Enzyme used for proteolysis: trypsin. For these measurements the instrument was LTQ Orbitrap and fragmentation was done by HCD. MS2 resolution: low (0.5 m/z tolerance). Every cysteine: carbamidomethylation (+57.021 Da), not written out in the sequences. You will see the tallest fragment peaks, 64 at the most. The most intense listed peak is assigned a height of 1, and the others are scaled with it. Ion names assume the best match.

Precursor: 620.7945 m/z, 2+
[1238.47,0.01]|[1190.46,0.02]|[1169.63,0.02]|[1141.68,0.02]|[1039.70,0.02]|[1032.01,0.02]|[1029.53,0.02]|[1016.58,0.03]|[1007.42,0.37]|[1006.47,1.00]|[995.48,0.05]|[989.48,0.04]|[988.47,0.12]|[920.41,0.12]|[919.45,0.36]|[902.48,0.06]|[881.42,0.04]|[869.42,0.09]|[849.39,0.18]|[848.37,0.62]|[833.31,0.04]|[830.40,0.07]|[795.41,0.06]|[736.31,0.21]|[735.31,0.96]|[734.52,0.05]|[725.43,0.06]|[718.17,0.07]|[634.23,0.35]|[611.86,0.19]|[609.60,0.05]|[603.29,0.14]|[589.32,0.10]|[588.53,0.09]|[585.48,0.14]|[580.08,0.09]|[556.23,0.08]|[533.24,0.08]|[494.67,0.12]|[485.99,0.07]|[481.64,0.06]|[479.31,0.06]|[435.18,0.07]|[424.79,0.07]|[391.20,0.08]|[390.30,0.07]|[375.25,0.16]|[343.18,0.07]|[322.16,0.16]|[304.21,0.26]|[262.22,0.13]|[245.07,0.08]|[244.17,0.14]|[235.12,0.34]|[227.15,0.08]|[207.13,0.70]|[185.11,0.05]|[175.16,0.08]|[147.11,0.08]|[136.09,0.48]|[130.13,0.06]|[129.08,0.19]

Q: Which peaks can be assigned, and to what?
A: 175.16 y1 +R | 262.22 y2 +S | 391.20 y3 +E | 634.23 y5 +NE | 735.31 y6 +T | 848.37 y7 +L | 424.79 y7++ | 919.45 y8 +A | 1006.47 y9 +S | 1169.63 y10 +Y | 585.48 y10++ | 235.12 b2 +AY | 322.16 b3 +S | 244.17 y2-H2O | 830.40 y7-H2O | 902.48 y8-NH3 | 988.47 y9-H2O | 304.21 b3-H2O | 375.25 b4-H2O | 589.32 b6-H2O | 833.31 b8-NH3 | 207.13 a2 | 611.86 p-H2O++ | 136.09 immonium Y | 736.31 y6 isotope | 849.39 y7 isotope | 920.41 y8 isotope | 1007.42 y9 isotope

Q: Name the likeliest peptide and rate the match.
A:
  AYSALTNEESR	almost certain, 99%

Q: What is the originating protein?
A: Translocation protein SEC63 homolog (sec63, Q6DGY6), residues 148 to 158.

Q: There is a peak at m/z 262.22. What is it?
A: m/z 262.22 corresponds to y2, i.e. the last 2 residues (SR), charge 1+.

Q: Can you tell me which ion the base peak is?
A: For m/z 1006.47, the assignment is y9: the last 9 residues (SALTNEESR), charge 1+.